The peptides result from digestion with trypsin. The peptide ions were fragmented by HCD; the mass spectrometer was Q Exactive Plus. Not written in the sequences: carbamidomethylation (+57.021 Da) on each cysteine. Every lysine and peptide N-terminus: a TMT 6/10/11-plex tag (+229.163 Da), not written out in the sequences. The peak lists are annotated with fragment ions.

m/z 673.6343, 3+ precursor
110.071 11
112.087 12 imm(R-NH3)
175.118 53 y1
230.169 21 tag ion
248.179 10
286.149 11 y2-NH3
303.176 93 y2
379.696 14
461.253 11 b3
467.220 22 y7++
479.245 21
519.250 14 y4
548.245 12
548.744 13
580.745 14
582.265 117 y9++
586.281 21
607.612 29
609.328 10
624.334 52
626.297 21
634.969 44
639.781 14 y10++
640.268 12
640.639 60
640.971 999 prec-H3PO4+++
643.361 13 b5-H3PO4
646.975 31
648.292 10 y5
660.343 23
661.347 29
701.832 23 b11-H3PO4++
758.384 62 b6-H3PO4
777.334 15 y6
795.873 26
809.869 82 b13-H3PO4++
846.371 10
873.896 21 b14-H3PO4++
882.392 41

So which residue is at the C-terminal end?
It is arginine (R).

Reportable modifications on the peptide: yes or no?
Yes. Present: phosphorylation on T5.

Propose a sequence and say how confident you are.
SGSVT[Phospho]DTEREESEQR
Certainty: 0.85
Alternatives: S[Phospho]GSVTDTEREESEQR (prob. 0.10)

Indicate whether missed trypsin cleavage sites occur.
1 left uncut: after R9.

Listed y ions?
y1, y2, y4, y5, y6, y7, y9 and y10.